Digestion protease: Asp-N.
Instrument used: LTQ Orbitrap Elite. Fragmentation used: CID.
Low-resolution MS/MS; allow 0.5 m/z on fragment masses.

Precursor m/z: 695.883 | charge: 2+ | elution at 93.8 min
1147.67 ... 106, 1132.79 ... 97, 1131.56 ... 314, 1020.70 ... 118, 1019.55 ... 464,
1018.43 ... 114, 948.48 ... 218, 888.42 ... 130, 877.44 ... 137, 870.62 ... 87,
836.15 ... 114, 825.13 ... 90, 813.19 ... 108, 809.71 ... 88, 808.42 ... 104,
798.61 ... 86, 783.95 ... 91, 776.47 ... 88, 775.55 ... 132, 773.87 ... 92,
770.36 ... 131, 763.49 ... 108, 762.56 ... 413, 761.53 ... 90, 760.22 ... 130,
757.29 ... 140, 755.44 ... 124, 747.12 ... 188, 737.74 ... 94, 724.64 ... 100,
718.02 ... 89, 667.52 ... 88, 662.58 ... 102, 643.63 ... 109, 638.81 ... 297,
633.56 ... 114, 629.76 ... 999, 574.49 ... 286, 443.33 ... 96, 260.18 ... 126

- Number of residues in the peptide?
  12 residues.

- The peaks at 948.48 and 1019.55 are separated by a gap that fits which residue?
  The separation is 71.07, consistent with alanine (A) at residue mass 71.04.

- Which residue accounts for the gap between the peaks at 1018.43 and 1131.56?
  The observed gap, 113.13, agrees with the residue mass of leucine or isoleucine (L/I), 113.08.

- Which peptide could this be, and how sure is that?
  DQKAADEFLLKL (99%)

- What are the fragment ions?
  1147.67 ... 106 y10, 1132.79 ... 97 unassigned, 1131.56 ... 314 b10, 1020.70 ... 118 y9 isotope, 1019.55 ... 464 y9,
1018.43 ... 114 b9, 948.48 ... 218 y8, 888.42 ... 130 b8-NH3, 877.44 ... 137 y7, 870.62 ... 87 unassigned,
836.15 ... 114 unassigned, 825.13 ... 90 unassigned, 813.19 ... 108 unassigned, 809.71 ... 88 unassigned, 808.42 ... 104 unassigned,
798.61 ... 86 unassigned, 783.95 ... 91 unassigned, 776.47 ... 88 unassigned, 775.55 ... 132 unassigned, 773.87 ... 92 unassigned,
770.36 ... 131 unassigned, 763.49 ... 108 y6 isotope, 762.56 ... 413 y6, 761.53 ... 90 unassigned, 760.22 ... 130 unassigned,
757.29 ... 140 unassigned, 755.44 ... 124 unassigned, 747.12 ... 188 unassigned, 737.74 ... 94 unassigned, 724.64 ... 100 unassigned,
718.02 ... 89 unassigned, 667.52 ... 88 unassigned, 662.58 ... 102 unassigned, 643.63 ... 109 unassigned, 638.81 ... 297 unassigned,
633.56 ... 114 y5, 629.76 ... 999 unassigned, 574.49 ... 286 y10^2, 443.33 ... 96 b4, 260.18 ... 126 y2

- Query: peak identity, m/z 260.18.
  m/z 260.18 is identified as y2, representing the last 2 residues (KL), charge 1+.